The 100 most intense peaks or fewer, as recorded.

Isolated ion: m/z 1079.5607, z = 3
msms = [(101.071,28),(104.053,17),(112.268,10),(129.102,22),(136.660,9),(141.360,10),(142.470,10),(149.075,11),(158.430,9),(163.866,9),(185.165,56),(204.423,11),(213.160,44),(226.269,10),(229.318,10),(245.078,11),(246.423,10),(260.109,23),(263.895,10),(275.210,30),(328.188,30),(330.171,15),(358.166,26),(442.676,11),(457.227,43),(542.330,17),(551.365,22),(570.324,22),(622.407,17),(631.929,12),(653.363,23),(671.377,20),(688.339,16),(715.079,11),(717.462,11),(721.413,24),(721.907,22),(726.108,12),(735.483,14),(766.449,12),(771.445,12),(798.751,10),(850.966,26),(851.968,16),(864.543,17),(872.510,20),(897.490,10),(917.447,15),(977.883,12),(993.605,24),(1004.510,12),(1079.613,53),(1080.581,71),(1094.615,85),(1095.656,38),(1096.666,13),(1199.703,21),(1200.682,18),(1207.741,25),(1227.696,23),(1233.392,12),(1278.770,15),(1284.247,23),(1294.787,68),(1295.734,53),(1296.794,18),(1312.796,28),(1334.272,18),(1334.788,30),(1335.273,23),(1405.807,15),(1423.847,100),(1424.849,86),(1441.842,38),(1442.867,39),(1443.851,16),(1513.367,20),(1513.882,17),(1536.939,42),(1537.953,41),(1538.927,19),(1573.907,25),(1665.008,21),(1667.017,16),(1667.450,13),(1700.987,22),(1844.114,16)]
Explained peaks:
Imm-Q 101.071
y1-H2O 129.102
y2 275.210
a3 330.171
b3 358.166
y4 551.365
y6 735.483
Proposed peptide: LDELTLC(cam)RTDLEIQLETLSEELAYLKK
Conf.: toss-up, 60%
Runners-up: PAPKNEDEMMVAIFEYIDRLFSIVRPR, long shot, 5%
The fragments do not clearly separate these candidates.
Precursor neutral mass: 3235.660 Da

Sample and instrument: The biological material was derived from Homo sapiens. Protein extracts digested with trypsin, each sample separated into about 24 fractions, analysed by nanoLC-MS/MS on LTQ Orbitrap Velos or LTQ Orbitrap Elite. Fragmentation | HCD.